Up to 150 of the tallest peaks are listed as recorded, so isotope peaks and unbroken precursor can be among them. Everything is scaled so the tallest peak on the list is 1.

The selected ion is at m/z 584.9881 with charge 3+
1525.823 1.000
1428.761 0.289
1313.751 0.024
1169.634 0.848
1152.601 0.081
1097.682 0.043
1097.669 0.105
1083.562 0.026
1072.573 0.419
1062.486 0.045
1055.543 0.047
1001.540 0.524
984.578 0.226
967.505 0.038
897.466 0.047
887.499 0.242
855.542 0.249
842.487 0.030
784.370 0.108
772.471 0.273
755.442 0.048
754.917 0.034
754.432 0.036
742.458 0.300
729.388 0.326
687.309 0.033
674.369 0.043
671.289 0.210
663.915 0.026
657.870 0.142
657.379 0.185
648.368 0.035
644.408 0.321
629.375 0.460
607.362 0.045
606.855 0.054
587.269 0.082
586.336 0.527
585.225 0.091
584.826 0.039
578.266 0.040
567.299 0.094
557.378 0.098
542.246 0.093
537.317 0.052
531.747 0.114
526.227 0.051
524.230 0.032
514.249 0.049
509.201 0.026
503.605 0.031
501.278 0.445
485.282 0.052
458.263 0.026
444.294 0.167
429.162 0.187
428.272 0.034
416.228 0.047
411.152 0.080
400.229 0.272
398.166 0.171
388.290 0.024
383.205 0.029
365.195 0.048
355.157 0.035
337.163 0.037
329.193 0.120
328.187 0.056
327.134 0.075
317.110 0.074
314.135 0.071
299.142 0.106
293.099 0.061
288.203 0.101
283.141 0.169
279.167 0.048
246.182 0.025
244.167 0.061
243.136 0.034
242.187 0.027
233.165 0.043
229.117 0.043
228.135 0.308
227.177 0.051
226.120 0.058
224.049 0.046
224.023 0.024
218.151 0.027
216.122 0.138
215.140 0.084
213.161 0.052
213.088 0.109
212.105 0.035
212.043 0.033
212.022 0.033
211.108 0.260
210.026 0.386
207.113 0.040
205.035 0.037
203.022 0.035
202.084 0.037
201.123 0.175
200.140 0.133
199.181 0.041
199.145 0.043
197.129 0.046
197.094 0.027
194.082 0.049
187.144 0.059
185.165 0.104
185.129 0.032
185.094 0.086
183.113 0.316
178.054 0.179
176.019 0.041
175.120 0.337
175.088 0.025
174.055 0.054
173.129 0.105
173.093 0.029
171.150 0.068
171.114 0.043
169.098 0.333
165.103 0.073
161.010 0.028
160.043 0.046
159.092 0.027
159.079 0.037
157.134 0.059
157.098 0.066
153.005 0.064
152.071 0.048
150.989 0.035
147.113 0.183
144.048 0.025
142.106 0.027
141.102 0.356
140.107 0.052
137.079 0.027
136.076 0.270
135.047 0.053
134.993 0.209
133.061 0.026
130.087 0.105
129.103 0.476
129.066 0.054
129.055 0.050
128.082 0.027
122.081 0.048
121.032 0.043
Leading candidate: LNPDTDLELIKTPQR
Est. probability: 99%
Modifications: none | Elemental formula: C76H129N21O26 | Precursor error: +0.4 ppm | Explained intensity: 30% | Cleavages seen: 12 of 14 | Protein: Serine/threonine-protein phosphatase 2A 56 kDa regulatory subunit delta isoform (RTS1, P38903) | Position in protein: 246-260 | Residues the ladder does not order: L1-N2, P13-Q14
Assigned peaks:
ion	m/z
y1	175.120
y3	400.229
y4	501.278
y5	629.375
y6	742.458
y7	855.542
y7++	428.272
y8	984.578
y9	1097.669
y10++	606.855
y11	1313.751
y11++	657.379
y12	1428.761
y13	1525.823
b2	228.135
y3-NH3	383.205
y11-H2O++	648.368
b2-NH3	211.108
b5-NH3	524.230
a2	200.140
PDT internal	314.135
PDTD internal	429.162
PDTDL internal	542.246
PDTDLE internal	671.289

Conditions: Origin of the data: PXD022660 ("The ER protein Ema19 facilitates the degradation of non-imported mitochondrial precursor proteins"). Species listed for the study: Chlamydomonas reinhardtii and Saccharomyces cerevisiae. Conditions of this sample: material: cell lysate; medium: full medium with 2% glucose; extract: GFP-Trap co-immunoprecipitation, on-bead tryptic digest. Protease for the digest: trypsin. MS/MS acquired on Q Exactive HF. The software merged each recognised isotope cluster into one peak at charge 1.